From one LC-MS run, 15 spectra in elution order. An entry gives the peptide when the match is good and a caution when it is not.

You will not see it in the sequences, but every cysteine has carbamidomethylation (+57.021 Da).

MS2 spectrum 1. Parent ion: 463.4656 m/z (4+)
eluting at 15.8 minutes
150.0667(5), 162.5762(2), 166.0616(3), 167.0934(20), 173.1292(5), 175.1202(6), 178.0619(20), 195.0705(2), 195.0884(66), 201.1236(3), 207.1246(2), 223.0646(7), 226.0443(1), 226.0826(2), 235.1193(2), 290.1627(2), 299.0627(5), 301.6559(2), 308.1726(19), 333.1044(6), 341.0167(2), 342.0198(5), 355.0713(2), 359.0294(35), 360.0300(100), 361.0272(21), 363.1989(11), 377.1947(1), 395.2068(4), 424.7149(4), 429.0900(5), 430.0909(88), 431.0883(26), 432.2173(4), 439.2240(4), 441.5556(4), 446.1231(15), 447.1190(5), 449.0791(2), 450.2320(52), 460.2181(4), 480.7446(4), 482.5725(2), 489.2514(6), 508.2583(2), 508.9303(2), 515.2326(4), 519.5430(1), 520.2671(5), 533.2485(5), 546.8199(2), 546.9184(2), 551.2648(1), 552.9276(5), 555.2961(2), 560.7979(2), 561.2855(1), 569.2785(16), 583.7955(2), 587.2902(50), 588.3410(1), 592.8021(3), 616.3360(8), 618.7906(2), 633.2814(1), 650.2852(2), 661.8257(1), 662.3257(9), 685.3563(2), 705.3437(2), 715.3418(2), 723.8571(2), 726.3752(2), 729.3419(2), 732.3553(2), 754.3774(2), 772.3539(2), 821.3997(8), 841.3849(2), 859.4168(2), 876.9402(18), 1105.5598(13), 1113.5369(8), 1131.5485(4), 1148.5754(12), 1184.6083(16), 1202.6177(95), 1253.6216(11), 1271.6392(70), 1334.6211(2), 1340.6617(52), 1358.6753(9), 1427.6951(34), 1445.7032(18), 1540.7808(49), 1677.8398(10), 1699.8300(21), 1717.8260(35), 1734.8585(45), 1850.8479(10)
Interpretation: GHLSSS[Phospho]PQRPHHSSTR - 85%; alternatively GHLSS[Phospho]SPQRPHHSSTR - 10%
Modifications: phosphorylation on S6
Chemical formula: C72H116N29O27P
Observed mass: 1849.833 Da
Marked peaks (best match):
a2 167.0934
y1 175.1202
b2 195.0884
b3-H2O 290.1627
b3 308.1726
y3 363.1989
b4-H2O 377.1947
b4 395.2068
y4-H2O 432.2173
y4 450.2320
y8-NH3++ 480.7446
y8++ 489.2514
y13+++ 515.2326
b6-H3PO4 551.2648
y14+++ 552.9276
y5-H2O 569.2785
b11-H3PO4++ 583.7955
y5 587.2902
y10-H2O++ 592.8021
int PQRPH 616.3360
y13++ 772.3539
y7 821.3997
y9 1105.5598
y10-H2O 1184.6083
y10 1202.6177
y11-H3PO4 1271.6392
y12-H3PO4 1358.6753
y13-H3PO4 1445.7032
precursor 1850.8479

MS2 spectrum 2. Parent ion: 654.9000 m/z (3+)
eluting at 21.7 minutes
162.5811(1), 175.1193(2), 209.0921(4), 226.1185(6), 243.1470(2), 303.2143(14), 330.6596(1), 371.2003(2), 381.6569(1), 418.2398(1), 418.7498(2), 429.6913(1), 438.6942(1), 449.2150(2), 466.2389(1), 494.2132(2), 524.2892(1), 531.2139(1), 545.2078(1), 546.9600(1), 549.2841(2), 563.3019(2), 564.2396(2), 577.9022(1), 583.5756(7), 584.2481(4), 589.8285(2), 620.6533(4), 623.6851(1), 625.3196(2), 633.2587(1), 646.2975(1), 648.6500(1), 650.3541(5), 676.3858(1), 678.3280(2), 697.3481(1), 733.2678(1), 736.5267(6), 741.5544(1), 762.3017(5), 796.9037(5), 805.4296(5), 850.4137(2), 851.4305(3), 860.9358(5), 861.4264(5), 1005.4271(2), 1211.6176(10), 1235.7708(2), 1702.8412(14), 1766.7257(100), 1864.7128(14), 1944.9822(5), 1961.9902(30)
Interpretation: RYEDS[Phospho]EES[Phospho]EEMDKR - 90%
Modifications: phosphorylation on S5 and phosphorylation on S8
Chemical formula: C71H113N21O38P2S
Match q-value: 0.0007
Observed mass: 1961.678 Da
Marked peaks:
y1 175.1193
y2 303.2143
y5-H2O++ 330.6596
b6-H3PO4++ 381.6569
y3 418.2398
y7-H3PO4++ 438.6942
b3 449.2150
y4 549.2841
b4 564.2396
b5-H3PO4 633.2587
y5 678.3280
b6-H3PO4 762.3017
y8-H3PO4 1005.4271

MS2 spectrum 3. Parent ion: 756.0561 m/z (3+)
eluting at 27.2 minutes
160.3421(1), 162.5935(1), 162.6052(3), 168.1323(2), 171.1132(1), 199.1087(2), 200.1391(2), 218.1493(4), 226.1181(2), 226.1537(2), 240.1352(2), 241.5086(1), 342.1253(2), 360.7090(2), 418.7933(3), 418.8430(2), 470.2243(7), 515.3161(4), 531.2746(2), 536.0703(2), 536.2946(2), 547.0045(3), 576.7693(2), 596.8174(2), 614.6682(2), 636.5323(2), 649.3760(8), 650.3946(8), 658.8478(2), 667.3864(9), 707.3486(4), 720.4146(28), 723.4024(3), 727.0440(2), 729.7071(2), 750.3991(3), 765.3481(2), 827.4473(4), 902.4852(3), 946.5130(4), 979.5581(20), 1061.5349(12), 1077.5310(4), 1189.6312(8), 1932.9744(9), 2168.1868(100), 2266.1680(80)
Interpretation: LREHIAPEDKPAQVS[Phospho]PTVAK - 90%
Modifications: phosphorylation on S15
Chemical formula: C96H161N28O33P
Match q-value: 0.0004
Observed mass: 2265.146 Da
Marked peaks:
y2-H2O 200.1391
y2 218.1493
b6++ 360.7090
int PEDK 470.2243
y5 515.3161
b9++ 531.2746
b4 536.2946
b5 649.3760
b6 720.4146
precursor-H3PO4+++ 723.4024
b8 946.5130
y10-H3PO4 979.5581
b9 1061.5349
y10 1077.5310
b10 1189.6312
precursor 2266.1680

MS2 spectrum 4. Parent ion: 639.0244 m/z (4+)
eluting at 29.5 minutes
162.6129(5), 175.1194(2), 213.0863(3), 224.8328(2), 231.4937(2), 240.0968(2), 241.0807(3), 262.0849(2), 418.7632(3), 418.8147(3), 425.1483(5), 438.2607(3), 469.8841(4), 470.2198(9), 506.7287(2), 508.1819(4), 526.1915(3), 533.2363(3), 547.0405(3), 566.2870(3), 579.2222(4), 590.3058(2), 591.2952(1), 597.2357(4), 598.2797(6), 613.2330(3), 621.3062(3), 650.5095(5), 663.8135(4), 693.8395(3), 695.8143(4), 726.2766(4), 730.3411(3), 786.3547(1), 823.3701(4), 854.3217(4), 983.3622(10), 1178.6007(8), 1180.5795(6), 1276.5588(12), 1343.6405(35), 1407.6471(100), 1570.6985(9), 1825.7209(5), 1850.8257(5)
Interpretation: M[Oxidation]NYTAEQEYPDLSQHNNHM[Oxidation]AK - 99%
Modifications: oxidation on M1 and oxidation on M19
Chemical formula: C106H157N31O39S2
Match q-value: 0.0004
Observed mass: 2552.068 Da
Marked peaks:
int PD 213.0863
b2 262.0849
b3 425.1483
y12+++ 469.8841
b4-H2O 508.1819
b4 526.1915
y9-NH3++ 533.2363
y10-CH4SO++ 566.2870
b5-H2O 579.2222
b5 597.2357
y10++ 598.2797
y12-NH3++ 695.8143
b6 726.2766
y6 730.3411
b7 854.3217
b8 983.3622
y12-CH4SO 1343.6405
y12 1407.6471
y13 1570.6985

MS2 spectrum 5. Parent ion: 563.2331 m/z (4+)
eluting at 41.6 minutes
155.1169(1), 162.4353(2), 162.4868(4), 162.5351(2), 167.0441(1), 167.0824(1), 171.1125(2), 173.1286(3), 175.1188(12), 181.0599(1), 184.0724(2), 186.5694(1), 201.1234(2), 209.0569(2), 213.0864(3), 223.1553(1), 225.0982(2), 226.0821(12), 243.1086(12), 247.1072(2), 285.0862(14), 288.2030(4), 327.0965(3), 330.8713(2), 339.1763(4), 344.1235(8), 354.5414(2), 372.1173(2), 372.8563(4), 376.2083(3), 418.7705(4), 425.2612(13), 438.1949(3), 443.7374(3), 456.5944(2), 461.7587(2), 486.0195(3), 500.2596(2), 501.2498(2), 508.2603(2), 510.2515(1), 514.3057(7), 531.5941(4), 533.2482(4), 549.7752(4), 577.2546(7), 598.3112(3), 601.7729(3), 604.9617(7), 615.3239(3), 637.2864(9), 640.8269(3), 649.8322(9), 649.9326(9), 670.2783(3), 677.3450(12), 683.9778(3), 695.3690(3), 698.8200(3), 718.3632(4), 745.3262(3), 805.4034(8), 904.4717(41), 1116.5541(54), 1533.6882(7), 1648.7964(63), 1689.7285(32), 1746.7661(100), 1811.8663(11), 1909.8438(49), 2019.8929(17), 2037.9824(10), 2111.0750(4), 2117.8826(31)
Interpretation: NQYGS[Phospho]SHS[Phospho]LPDVQDHHIR - 55%; alternatively NQYGSS[Phospho]HS[Phospho]LPDVQDHHIR - 25%; alternatively NQY[Phospho]GSSHS[Phospho]LPDVQDHHIR - 15%
Observed mass: 2248.903 Da
Marked peaks (best match):
y1 175.1188
int PD 213.0864
b2-H2O 225.0982
b2-NH3 226.0821
b2 243.1086
y2 288.2030
y5++ 339.1763
y9+++ 372.8563
y3 425.2612
y7-H2O++ 443.7374
y8-H2O++ 501.2498
y8++ 510.2515
y9-H2O++ 549.7752
y10++ 615.3239
y11-H3PO4++ 649.8322
y5 677.3450
y11++ 698.8200
y12-H3PO4++ 718.3632
y6 805.4034
y7 904.4717
y9 1116.5541
y12 1533.6882
y14-H3PO4 1689.7285
y15-H3PO4 1746.7661
y16-H3PO4 1909.8438

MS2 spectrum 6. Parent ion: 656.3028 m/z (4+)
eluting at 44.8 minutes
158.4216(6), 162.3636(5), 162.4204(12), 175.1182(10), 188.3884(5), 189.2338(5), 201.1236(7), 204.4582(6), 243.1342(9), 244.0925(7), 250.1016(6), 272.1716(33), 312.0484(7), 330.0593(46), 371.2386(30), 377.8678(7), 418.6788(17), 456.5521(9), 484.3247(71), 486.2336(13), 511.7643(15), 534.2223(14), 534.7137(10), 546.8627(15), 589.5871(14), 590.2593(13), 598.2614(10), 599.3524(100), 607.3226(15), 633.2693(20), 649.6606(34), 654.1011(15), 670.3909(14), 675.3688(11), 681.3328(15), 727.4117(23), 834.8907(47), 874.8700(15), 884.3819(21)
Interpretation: S[Phospho]THAPTRRDSTPYTDEGADLVPR - 30%; alternatively STHAPTRRDST[Phospho]PYTDEGADLVPR - 30%; alternatively STHAPTRRDS[Phospho]TPYTDEGADLVPR - 10%; alternatively STHAPTRRDSTPYT[Phospho]DEGADLVPR - 5%
Observed mass: 2621.182 Da
Marked peaks (best match):
y1 175.1182
int GAD 244.0925
y2 272.1716
y3 371.2386
y4 484.3247
y9++ 486.2336
b15+++ 589.5871
y5 599.3524
y6 670.3909
y7 727.4117
b15-H3PO4++ 834.8907
b15-H2O++ 874.8700

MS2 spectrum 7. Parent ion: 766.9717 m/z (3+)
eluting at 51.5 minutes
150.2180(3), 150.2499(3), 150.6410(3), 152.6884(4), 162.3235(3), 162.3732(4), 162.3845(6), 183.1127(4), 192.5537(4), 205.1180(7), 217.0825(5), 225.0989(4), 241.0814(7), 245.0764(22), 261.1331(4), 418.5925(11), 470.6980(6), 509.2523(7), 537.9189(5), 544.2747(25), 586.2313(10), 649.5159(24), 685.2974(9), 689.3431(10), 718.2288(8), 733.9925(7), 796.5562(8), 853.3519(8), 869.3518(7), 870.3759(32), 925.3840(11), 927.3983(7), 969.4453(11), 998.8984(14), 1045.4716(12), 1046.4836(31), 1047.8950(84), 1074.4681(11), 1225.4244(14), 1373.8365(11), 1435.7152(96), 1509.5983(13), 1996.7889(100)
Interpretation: QSSNGASNGHHNT[Phospho]GS[Phospho]NTQRGK - 10%; alternatively QSSNGASNGHHNT[Phospho]GSNT[Phospho]QRGK - 10%; alternatively QSSNGAS[Phospho]NGHHNTGSNT[Phospho]QRGK - 10%; alternatively QSSNGAS[Phospho]NGHHNTGS[Phospho]NTQRGK - 10%
Observed mass: 2297.893 Da
Marked peaks (best match):
b10++ 470.6980
y7-NH3 853.3519
y7 870.3759
y8 927.3983
y18++ 998.8984
y18 1996.7889

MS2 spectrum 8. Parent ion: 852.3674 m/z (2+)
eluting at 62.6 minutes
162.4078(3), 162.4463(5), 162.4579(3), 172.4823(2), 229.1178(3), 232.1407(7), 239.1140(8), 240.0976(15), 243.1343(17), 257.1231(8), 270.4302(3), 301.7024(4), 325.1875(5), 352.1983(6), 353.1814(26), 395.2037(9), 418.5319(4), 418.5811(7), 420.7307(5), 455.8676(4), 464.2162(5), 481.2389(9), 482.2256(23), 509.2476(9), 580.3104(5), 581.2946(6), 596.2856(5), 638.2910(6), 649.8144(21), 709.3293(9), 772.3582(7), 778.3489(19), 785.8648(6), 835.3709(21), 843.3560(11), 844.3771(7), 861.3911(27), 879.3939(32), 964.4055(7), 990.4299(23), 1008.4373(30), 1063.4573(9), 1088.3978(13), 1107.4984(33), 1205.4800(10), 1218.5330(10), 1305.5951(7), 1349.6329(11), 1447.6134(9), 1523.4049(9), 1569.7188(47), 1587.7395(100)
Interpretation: QQLEVETS[Phospho]AENYGR - 95%
Modifications: phosphorylation on S8
Chemical formula: C67H107N20O30P
Observed mass: 1702.720 Da
Marked peaks:
int EV 229.1178
y2 232.1407
b2-H2O 239.1140
b2-NH3 240.0976
int LE 243.1343
b2 257.1231
b3-H2O 352.1983
b3-NH3 353.1814
y3 395.2037
b4-H2O 481.2389
b4-NH3 482.2256
y4 509.2476
b5-H2O 580.3104
b5-NH3 581.2946
y5 638.2910
y6 709.3293
y7-H3PO4 778.3489
precursor-H2O++ 843.3560
y8-H3PO4 879.3939
y9-H3PO4 1008.4373
y9-H2O 1088.3978
y10-H3PO4 1107.4984
y10 1205.4800
y12-H3PO4 1349.6329
y12 1447.6134

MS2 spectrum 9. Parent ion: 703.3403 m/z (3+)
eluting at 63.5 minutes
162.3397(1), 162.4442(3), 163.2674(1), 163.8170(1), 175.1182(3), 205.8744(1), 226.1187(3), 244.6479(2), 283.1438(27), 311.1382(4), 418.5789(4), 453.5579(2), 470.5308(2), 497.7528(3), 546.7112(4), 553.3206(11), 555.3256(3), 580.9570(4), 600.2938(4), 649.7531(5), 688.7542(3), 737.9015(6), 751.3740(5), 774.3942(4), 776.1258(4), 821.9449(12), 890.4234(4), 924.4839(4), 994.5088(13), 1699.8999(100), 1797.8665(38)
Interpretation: YFGPAAALRS[Phospho]PQTDHLQR - 90%
Modifications: phosphorylation on S10
Chemical formula: C90H139N28O29P
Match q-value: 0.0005
Observed mass: 2106.999 Da
Marked peaks:
y1 175.1182
int PQ 226.1187
a2 283.1438
b2 311.1382
y8++ 497.7528
y4 553.3206
y15+++ 580.9570
y13-H3PO4++ 737.9015
y12++ 751.3740
y15-H3PO4++ 821.9449
y16-H2O++ 890.4234
y8 994.5088
y16-H3PO4 1699.8999
y16 1797.8665

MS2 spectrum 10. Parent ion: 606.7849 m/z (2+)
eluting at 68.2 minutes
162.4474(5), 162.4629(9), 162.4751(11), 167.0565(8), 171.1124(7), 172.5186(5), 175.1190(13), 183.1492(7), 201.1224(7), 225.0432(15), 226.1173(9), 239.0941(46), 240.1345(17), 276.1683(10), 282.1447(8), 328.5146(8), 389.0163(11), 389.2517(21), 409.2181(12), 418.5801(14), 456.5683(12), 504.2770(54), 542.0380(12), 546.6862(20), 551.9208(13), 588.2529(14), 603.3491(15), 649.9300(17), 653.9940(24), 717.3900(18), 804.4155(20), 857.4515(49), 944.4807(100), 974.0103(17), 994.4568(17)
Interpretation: GLS[Phospho]ASNVDLTR - 80%; alternatively GLSAS[Phospho]NVDLTR - 20%
Observed mass: 1211.555 Da
Marked peaks (best match):
b2 171.1124
y1 175.1190
b3-H3PO4 240.1345
y2 276.1683
y3 389.2517
y4 504.2770
y5 603.3491
y6 717.3900
y7 804.4155
y8-H2O 857.4515
y9-H3PO4 944.4807

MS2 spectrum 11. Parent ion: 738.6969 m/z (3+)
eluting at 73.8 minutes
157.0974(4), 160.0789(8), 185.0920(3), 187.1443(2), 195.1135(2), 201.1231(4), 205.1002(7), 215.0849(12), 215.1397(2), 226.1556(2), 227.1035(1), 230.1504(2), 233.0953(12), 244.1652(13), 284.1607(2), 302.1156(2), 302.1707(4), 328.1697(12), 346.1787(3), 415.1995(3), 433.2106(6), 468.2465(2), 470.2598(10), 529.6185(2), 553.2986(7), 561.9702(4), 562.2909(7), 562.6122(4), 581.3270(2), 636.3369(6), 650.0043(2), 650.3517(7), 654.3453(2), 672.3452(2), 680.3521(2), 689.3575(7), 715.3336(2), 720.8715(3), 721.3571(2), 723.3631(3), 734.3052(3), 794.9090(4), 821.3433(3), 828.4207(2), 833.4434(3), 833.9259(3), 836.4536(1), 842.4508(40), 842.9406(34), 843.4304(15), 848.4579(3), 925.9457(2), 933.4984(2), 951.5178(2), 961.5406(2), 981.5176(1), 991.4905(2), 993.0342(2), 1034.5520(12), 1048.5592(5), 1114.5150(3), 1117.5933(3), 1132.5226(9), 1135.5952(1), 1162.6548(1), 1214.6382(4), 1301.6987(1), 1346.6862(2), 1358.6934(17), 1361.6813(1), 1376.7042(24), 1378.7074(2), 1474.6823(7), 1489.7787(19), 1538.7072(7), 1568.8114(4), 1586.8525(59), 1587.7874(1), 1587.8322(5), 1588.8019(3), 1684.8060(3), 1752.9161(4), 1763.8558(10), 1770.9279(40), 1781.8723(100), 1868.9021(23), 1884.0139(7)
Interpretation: MTISPPPETKPTLS[Phospho]PSPEPK - 75%; alternatively MTISPPPETKPTLSPS[Phospho]PEPK - 20%
Observed mass: 2213.069 Da
Marked peaks (best match):
int SP-CO 157.0974
int SP 185.0920
int TI-CO 187.1443
int PP 195.1135
int IS 201.1231
a2 205.1002
b2-H2O 215.0849
int TI 215.1397
y2-H2O 226.1556
int PE 227.1035
int TK 230.1504
b2 233.0953
y2 244.1652
int TIS-H2O 284.1607
int TIS 302.1707
b3-H2O 328.1697
b3 346.1787
b4-H2O 415.1995
b4 433.2106
y4 470.2598
int PPETK 553.2986
y6-H2O 636.3369
int PPPETK 650.3517
y6 654.3453
y7-H3PO4 723.3631
y7 821.3433
y8-H3PO4 836.4536
y16-H3PO4++ 842.4508
y17-H2O++ 925.9457
y18++ 991.4905
y19-H3PO4++ 993.0342
y10-H3PO4 1034.5520
y10-H2O 1114.5150
y10 1132.5226
y11-H3PO4 1162.6548
y12 1361.6813
b13-NH3 1376.7042
y14-H3PO4 1489.7787
y15-H3PO4 1586.8525
y15 1684.8060
y16-H2O 1763.8558
y17-H3PO4 1770.9279
y16 1781.8723
y17 1868.9021
y18-H3PO4 1884.0139

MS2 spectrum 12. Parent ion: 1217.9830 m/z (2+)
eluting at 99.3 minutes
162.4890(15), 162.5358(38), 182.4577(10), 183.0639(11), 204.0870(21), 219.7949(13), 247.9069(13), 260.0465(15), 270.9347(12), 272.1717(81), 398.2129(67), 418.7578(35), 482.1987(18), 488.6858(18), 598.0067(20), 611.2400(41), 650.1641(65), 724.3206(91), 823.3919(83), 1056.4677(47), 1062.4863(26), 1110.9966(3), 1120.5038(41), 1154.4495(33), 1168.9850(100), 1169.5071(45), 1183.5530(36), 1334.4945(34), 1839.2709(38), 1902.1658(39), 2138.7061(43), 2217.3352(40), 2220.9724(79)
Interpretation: TDHGAEIVYQS[Phospho]PDISMDGS[Phospho]PR - 85%
Modifications: phosphorylation on S11 and phosphorylation on S19
Chemical formula: C95H149N27O42P2S
Observed mass: 2433.951 Da
Marked peaks:
y2 272.1717
y4-H3PO4 398.2129
b5 482.1987
b6 611.2400
b7 724.3206
b8 823.3919
y10-H3PO4 1056.4677
y10 1154.4495
precursor-H3PO4++ 1168.9850

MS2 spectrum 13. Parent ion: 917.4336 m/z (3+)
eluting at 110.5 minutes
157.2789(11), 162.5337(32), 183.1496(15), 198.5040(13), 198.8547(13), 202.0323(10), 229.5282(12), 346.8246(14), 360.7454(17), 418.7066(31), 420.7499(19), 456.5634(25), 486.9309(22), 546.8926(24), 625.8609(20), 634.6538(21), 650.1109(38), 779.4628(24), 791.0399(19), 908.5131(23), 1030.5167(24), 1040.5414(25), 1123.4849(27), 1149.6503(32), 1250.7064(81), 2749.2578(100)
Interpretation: AKS[Phospho]M[Oxidation]DSSDLSDGPITLQEYLEVKK - 15%; alternatively AKSM[Oxidation]DSSDLS[Phospho]DGPITLQEYLEVKK - 15%; alternatively AKSM[Oxidation]DSS[Phospho]DLSDGPITLQEYLEVKK - 15%; alternatively AKSM[Oxidation]DS[Phospho]SDLSDGPITLQEYLEVKK - 15%
Observed mass: 2749.279 Da
Marked peaks (best match):
y10++ 625.8609
y6 779.4628
y7 908.5131
y9 1149.6503
y10 1250.7064

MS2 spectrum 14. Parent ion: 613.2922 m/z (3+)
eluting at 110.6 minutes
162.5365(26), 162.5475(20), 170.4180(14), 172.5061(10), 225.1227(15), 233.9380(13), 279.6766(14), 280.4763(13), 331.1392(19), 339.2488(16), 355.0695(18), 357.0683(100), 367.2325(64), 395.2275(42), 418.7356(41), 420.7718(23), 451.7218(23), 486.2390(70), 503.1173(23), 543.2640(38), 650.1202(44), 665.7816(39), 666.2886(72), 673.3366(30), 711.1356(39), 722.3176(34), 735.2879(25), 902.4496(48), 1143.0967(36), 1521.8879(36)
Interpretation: [Gln->pyro-Glu]-QLGLIFNS[Phospho]PHESPAHK - 90%
Modifications: cyclisation to pyroglutamate on the N-terminus and phosphorylation on S8
Chemical formula: C80H121N22O26P
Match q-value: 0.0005
Observed mass: 1836.855 Da
Marked peaks:
b2 225.1227
a4 367.2325
b4 395.2275
y8++ 451.7218
y9-H3PO4++ 486.2390
y10-H3PO4++ 543.2640
y11++ 665.7816
y12-H3PO4++ 673.3366
y12++ 722.3176
y8 902.4496

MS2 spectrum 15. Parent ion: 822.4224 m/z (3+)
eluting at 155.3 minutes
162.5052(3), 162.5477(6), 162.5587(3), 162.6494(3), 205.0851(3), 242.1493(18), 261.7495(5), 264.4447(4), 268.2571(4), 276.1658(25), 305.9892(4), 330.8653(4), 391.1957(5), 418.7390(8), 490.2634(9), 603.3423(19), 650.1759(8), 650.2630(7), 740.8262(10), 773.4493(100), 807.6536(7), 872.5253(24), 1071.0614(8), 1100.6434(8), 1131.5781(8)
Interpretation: LQSALLKAES[Phospho]DEDLVGLLVDTR - 60%; alternatively LQS[Phospho]ALLKAESDEDLVGLLVDTR - 30%
Observed mass: 2464.245 Da
Marked peaks (best match):
b2 242.1493
y2 276.1658
y3 391.1957
y4 490.2634
y5 603.3423
b13++ 740.8262
y7 773.4493
y8 872.5253
y10 1100.6434

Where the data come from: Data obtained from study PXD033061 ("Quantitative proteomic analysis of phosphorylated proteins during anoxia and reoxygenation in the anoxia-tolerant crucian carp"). This one is from Carassius carassius. The study asks how protein phosphorylation in the brain and liver of the anoxia-tolerant crucian carp changes during anoxia and reoxygenation. Fish were kept 5 days in normoxia, 5 days in anoxia, or 5 days in anoxia followed by 1 day of reoxygenation, and phosphopeptides were quantified label-free. This deposit holds only brain runs. Recorded for this sample: material: brain; extract: phosphopeptides (TiO2 enrichment). Proteins were cut into peptides with trypsin. Spectra from Q Exactive.